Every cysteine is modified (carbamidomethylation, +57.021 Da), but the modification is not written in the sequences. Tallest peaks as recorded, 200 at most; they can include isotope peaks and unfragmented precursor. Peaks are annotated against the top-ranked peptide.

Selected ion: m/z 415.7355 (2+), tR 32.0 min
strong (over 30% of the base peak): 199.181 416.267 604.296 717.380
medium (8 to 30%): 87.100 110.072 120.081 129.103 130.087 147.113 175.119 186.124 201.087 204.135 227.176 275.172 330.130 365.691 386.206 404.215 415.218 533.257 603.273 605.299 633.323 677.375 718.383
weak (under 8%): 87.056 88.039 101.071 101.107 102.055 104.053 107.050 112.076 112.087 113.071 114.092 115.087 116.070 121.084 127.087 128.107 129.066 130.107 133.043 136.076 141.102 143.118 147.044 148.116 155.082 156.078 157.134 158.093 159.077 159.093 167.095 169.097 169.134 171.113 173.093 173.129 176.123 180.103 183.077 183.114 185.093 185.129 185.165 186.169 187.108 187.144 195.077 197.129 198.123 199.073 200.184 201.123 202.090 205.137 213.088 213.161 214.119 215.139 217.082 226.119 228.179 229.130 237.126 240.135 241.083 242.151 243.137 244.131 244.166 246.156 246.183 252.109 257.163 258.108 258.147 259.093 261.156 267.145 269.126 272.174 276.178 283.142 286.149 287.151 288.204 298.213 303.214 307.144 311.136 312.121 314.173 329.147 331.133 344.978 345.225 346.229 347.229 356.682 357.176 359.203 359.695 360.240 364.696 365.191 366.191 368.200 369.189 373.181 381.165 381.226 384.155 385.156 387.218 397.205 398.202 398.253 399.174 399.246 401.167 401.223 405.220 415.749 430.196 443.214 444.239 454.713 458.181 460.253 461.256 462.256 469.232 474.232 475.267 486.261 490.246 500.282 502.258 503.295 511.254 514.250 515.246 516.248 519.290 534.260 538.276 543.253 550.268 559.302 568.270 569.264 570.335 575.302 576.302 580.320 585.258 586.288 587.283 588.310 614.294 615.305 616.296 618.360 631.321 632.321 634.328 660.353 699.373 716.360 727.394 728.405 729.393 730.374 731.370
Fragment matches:
- y1 +K, 147.113
- y2 +G, 204.135
- y3 +A, 275.172
- y4 +E, 404.215
- y5 +E, 533.257
- y6 +A, 604.296
- y7 +L, 717.380
- b2 +IL, 227.176
- b3 +A, 298.213
- y1-H2O, 129.103
- y1-NH3, 130.087
- y2-H2O, 186.124
- y2-NH3, 187.108
- y3-H2O, 257.163
- y3-NH3, 258.147
- y4-H2O, 386.206
- y5-H2O, 515.246
- y6-H2O, 586.288
- y7-H2O, 699.373
- a2, 199.181
- internal-AG-CO, 101.071
- internal-AG, 129.066
- internal-LA-CO, 157.134
- internal-AE-CO, 173.093
- internal-AE-H2O, 183.077
- internal-LA, 185.129
- internal-AE, 201.087
- internal-EE-H2O, 241.083
- internal-EAG, 258.108
- internal-EE, 259.093
- internal-AEE-H2O, 312.121
- internal-LAE, 314.173
- internal-AEE, 330.130
- internal-AEEA, 401.167
- internal-LAEE, 443.214
- imm(K), 101.107
- imm(E), 102.055
- y1-H2O+i, 130.107
- y1+i, 148.116
- a2+i, 200.184
- internal-AE+i, 202.090
- y2+i, 205.137
- b2+i, 228.179
- y3+i, 276.178
- internal-AEE+i, 331.133
- y4+i, 405.220
- y5-H2O+i, 516.248
- y5+i, 534.260
- y6+i, 605.299
- y7+i, 718.383
Peptide call: ILAEEAGK
Assignment confidence: 0.99
Modified residues: none
Formula: C36H63N9O13
Explained intensity: 53%
Precursor neutral mass: 829.456 Da
Order not fixed by the main ion series: none

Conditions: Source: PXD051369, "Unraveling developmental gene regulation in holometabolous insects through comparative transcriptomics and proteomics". The material is from Bombyx mori. Sample details: material: whole animal; time: pupa, day 3 post-pupation; stage: pupa. The proteins had been digested by trypsin. Spectra from Orbitrap Exploris 480, fragmentation method HCD.